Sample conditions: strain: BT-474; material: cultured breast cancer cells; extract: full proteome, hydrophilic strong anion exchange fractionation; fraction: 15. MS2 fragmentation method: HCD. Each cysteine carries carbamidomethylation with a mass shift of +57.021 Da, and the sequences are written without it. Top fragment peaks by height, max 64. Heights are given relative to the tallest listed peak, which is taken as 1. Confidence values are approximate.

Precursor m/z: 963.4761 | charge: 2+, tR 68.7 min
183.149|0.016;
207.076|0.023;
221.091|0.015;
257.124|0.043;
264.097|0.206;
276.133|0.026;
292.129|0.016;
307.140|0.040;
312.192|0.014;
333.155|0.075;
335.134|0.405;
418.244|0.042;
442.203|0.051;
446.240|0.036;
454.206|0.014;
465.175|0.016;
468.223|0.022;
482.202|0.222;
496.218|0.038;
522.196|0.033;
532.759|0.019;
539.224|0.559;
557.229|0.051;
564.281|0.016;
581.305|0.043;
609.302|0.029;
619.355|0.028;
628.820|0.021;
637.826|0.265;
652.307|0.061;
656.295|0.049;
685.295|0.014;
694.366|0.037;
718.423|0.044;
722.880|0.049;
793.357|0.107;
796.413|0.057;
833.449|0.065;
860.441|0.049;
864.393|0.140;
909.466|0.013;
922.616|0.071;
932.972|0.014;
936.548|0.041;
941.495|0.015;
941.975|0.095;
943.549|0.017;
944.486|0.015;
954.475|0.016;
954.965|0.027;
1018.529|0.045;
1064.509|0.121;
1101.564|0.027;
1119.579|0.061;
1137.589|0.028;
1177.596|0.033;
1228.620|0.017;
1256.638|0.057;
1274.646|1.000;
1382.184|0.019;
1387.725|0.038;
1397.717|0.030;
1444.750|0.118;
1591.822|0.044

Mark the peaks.
m/z 257.124: y2
m/z 442.203: y4
m/z 557.229: y5
m/z 656.295: y6
m/z 793.357: y7
m/z 864.393: y8
m/z 1064.509: y10
m/z 532.759: y10 2+
m/z 1177.596: y11
m/z 1274.646: y12
m/z 637.826: y12 2+
m/z 1387.725: y13
m/z 694.366: y13 2+
m/z 1444.750: y14
m/z 722.880: y14 2+
m/z 1591.822: y15
m/z 796.413: y15 2+
m/z 860.441: y17 2+
m/z 207.076: b1
m/z 264.097: b2
m/z 335.134: b3
m/z 482.202: b4
m/z 539.224: b5
m/z 652.307: b6
m/z 1256.638: y12-H2O
m/z 628.820: y12-H2O 2+
m/z 307.140: a3
m/z 454.206: a4
m/z 954.475: precursor-H2O 2+
m/z 954.965: precursor-NH3 2+
m/z 276.133: GAF internal
m/z 312.192: PIT internal
m/z 333.155: GAFG internal
m/z 619.355: PITVAH internal

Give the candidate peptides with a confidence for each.
[Carbamyl]-YGAFGLPITVAHVDGQTH
Assignment confidence: confident

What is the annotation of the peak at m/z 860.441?
The ion at m/z 860.441 is y17 2+, corresponding to the last 17 residues (GAFGLPITVAHVDGQTH), charge 2+.